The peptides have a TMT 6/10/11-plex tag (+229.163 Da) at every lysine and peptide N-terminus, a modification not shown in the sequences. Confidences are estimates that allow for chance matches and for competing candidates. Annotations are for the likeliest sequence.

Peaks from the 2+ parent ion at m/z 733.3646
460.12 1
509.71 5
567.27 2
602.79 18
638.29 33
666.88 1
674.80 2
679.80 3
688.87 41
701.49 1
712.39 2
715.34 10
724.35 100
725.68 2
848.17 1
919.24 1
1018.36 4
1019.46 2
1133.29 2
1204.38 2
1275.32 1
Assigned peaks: 919.24 -> b7 | 1018.36 -> b8 +V | 1133.29 -> b9 +D | 1204.38 -> b10 +A | 602.79 -> b10++ | 724.35 -> parent-H2O++ | 1019.46 -> b8 M+1
Candidate sequences:
  GETTTEAVDAATA, very high, 98%
Precursor mass error: -0.0 ppm | Matched intensity: 55% | Backbone bonds with an ion: 4 of 12 | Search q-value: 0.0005 | Protein: Immunoglobulin G-binding protein G (spg, P06654) | Taxon: Streptococcus sp. | Precursor neutral mass: 1464.715 Da | Termini: one end was not made by the enzyme | Residues whose order the peaks leave open: G1-A7, A11-A13

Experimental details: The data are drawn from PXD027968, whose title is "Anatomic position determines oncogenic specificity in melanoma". The sample originates from Homo sapiens. The sample: strain: WM3918; material: melanoma cells; genotype: CRKL overexpression; extract: anti-V5 immunoprecipitation; multiplexed groups: V5-tagged CRKL bait (6 replicates) and untagged CRKL control (5 replicates). The proteins underwent trypsin digestion. Instrument and fragmentation method: Orbitrap Fusion Lumos, CID. Fragment masses are of low resolution, good to about 0.5 m/z.